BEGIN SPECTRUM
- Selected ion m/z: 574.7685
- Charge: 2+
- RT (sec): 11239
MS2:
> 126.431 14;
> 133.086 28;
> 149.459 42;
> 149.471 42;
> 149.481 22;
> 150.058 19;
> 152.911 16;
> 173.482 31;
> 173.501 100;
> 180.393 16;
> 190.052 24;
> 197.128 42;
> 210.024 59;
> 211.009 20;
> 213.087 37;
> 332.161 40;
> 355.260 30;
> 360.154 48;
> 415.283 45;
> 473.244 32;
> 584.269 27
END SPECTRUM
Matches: {"[Gln->pyro-Glu]-QIPDFLSTNM": 0.60}
Observed mass: 1147.522 Da
Peak annotations:
- y1, 150.058
- a2, 197.128
- b5, 584.269

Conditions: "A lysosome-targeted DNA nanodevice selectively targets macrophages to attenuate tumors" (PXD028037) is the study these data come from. Sample: Mus musculus. Proteins were proteolysed with trypsin. Instrument: Orbitrap Fusion Lumos, HCD.